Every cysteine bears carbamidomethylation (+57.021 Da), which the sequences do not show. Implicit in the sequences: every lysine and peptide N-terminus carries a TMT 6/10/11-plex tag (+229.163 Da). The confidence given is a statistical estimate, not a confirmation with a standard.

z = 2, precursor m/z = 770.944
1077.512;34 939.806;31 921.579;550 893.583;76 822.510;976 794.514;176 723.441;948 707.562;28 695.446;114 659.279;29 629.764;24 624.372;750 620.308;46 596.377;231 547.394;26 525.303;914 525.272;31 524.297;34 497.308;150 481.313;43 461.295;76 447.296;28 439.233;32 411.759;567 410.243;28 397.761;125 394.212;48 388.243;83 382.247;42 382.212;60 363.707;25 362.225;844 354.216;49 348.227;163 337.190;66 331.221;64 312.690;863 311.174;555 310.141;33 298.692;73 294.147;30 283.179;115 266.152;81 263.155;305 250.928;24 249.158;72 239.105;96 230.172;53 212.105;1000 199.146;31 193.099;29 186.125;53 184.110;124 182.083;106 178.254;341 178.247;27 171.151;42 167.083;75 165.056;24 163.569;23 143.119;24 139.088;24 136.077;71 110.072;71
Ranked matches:
1. TGHVVVVPNVAGY | very strong, 99%
Mods: only the fixed ones
Protein: Ferredoxin (Dhaf_3310, B8G2H8)
Location: 321-333
Peptide ends: one end was not made by the enzyme
Order taken from the database: P8-V10
Marked peaks: imm. H 110.072; imm. Y 136.077; internal-VV-28 171.151; y1 182.083; internal-PN-28 184.110; internal-VV 199.146; internal-PN 212.105; intact tag 230.172; y2 239.105; y3 310.141; internal-VPN 311.174; b1 331.221; internal-PNVA 382.212; b2 388.243; internal-VVPN 410.243; b6^2 411.759; internal-PNVAG 439.233; b7^2 461.295; a3 497.308; b3 525.303; a4 596.377; y6 620.308; b4 624.372; a5 695.446; b5 723.441; a6 794.514; b6 822.510; a7 893.583; b7 921.579

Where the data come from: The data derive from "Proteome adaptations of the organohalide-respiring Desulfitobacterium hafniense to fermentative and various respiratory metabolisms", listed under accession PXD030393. Biological source: Desulfitobacterium hafniense DCB-2. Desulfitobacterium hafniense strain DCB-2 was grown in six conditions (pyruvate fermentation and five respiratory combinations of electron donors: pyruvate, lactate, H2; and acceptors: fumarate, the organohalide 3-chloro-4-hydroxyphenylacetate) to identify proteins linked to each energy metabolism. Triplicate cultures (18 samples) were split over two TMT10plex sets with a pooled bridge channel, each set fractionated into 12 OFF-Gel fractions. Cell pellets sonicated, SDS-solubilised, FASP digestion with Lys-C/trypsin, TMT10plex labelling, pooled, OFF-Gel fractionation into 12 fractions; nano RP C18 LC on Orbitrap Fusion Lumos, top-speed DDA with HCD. Sample conditions: strain: DCB-2; material: cells; extract: OFF-Gel peptide fraction; fraction: 09. Protease used: trypsin. Instrument: Orbitrap Fusion Lumos, HCD.